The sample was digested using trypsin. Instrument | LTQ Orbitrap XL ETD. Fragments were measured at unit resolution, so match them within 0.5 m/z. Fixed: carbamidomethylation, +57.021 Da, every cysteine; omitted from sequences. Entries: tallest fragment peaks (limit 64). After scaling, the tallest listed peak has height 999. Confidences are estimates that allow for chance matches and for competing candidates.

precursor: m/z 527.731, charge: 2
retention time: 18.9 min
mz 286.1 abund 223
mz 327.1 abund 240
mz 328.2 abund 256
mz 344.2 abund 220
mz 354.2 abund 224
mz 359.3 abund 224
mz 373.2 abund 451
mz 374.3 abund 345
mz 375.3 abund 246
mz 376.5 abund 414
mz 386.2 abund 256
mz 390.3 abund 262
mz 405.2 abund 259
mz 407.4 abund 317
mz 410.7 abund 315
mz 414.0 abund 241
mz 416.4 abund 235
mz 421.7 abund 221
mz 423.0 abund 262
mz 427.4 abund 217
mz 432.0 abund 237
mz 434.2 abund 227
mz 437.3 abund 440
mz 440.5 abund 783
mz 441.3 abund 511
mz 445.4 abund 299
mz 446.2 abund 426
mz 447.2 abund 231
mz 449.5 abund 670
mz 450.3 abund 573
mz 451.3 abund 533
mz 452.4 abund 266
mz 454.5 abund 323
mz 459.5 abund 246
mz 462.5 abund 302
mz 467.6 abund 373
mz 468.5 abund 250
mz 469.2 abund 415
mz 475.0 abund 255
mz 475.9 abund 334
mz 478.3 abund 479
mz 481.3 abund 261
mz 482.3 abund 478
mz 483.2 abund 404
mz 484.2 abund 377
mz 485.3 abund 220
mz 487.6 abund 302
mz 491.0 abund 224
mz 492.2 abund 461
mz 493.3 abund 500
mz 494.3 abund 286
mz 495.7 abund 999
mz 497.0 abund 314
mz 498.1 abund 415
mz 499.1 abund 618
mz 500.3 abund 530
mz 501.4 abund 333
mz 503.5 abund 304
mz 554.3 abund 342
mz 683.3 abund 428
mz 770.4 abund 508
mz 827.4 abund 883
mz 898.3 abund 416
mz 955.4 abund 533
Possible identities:
1. VGAGSEMEM(ox)K, 0.75
2. VGAGSEM(ox)EMK, 0.20
Precursor neutral mass: 1053.447 Da
Annotation for the leading candidate: [(354.2, "b5-H2O"), (405.2, "y3-H2O or y7-H2O++"), (478.3, "y9++"), (554.3, "y4"), (683.3, "y5"), (770.4, "y6"), (827.4, "y7"), (898.3, "y8"), (955.4, "y9")]